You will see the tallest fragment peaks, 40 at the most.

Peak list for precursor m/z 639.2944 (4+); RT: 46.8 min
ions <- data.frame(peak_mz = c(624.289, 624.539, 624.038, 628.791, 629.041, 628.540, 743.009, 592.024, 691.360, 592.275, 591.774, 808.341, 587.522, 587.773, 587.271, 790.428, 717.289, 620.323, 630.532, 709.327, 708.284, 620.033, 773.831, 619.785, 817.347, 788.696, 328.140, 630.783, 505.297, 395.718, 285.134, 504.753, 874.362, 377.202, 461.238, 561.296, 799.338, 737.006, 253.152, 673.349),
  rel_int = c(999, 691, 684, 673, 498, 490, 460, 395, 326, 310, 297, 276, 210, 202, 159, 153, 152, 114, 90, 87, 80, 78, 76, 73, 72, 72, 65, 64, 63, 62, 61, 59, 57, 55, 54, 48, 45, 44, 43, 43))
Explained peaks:
* 377.202 = y3 +TEK
* 505.297 = y4 +K
* 253.152 = y4^2+
* 620.323 = y5 +D
* 691.360 = y6 +A
* 790.428 = y7 +V
* 395.718 = y7^2+
* 461.238 = y8^2+ +M
* 504.753 = y9^2+ +S
* 561.296 = y10^2+ +L
* 709.327 = y18^3+
* 743.009 = y19^3+ +T
* 788.696 = y20^3+ +H
* 591.774 = y20^4+
* 328.140 = b2 +(+43.01)-FH
* 717.289 = b11^2+
* 773.831 = b12^2+ +L
* 817.347 = b13^2+ +S
* 673.349 = y6-H2O
* 708.284 = b11-H2O^2+
* 808.341 = b13-H2O^2+
* 874.362 = b14-NH3^2+
* 592.024 = y20^4+ iso1
* 592.275 = y20^4+ iso2
Top candidate: (+43.01)-FHTVRDEEC(+57.02)SELSMVADKTEK
Match confidence: more likely than not, 80%
Observed mass: 2553.148 Da

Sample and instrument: The sample was obtained from Mus musculus. Urine exosomes isolated by differential ultracentrifugation, DTT-treated, urea-denatured, reduced, alkylated, trypsin digested, C18 cleanup; nano-HPLC coupled to LTQ XL Orbitrap, CID top3, label-free quantitation, triplicate runs. Sample details: genotype: humanized sickle cell disease (Townes); material: urinary exosomes. Proteolytic enzyme: trypsin. The technique used to fragment the peptides was CID.